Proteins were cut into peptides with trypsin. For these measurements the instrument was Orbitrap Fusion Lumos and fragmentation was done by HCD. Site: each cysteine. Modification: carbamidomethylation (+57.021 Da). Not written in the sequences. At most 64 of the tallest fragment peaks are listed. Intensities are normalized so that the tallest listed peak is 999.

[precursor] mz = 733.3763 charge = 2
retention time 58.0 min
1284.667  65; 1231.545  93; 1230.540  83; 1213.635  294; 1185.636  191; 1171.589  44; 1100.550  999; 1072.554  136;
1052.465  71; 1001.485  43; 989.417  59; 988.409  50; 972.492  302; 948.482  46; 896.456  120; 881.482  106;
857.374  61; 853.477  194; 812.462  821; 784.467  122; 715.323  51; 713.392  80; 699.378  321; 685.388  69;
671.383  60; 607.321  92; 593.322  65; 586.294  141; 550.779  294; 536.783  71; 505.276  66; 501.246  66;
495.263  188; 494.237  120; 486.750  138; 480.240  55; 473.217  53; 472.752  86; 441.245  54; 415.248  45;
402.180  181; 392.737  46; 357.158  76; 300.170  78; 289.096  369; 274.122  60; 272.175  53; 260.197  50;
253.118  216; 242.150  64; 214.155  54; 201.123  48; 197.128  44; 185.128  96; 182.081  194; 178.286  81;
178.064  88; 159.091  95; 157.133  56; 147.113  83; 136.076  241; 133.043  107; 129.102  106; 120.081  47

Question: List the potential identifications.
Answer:
#1 VTNRDIICQIAY | 99%

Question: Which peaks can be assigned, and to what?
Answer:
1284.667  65 [b11]; 1231.545  93 [?]; 1230.540  83 [?]; 1213.635  294 [b10]; 1185.636  191 [a10]; 1171.589  44 [?]; 1100.550  999 [b9]; 1072.554  136 [a9];
1052.465  71 [?]; 1001.485  43 [?]; 989.417  59 [?]; 988.409  50 [?]; 972.492  302 [b8]; 948.482  46 [?]; 896.456  120 [?]; 881.482  106 [?];
857.374  61 [?]; 853.477  194 [?]; 812.462  821 [b7]; 784.467  122 [a7]; 715.323  51 [?]; 713.392  80 [?]; 699.378  321 [b6]; 685.388  69 [?];
671.383  60 [a6]; 607.321  92 [b10++]; 593.322  65 [?]; 586.294  141 [b5]; 550.779  294 [b9++]; 536.783  71 [?]; 505.276  66 [?]; 501.246  66 [?];
495.263  188 [?]; 494.237  120 [?]; 486.750  138 [b8++]; 480.240  55 [?]; 473.217  53 [int. CQIA]; 472.752  86 [?]; 441.245  54 [?]; 415.248  45 [?];
402.180  181 [int. ICQ]; 392.737  46 [?]; 357.158  76 [?]; 300.170  78 [?]; 289.096  369 [int. CQ]; 274.122  60 [int. IC]; 272.175  53 [?]; 260.197  50 [?];
253.118  216 [y2]; 242.150  64 [int. QI]; 214.155  54 [int. QI-CO]; 201.123  48 [b2]; 197.128  44 [?]; 185.128  96 [int. IA]; 182.081  194 [y1]; 178.286  81 [?];
178.064  88 [?]; 159.091  95 [?]; 157.133  56 [int. IA-CO]; 147.113  83 [?]; 136.076  241 [immonium Y]; 133.043  107 [immonium C(cam)]; 129.102  106 [?]; 120.081  47 [?]

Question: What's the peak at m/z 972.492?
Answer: For m/z 972.492, the assignment is b8: the first 8 residues (VTNRDIIC), charge 1+.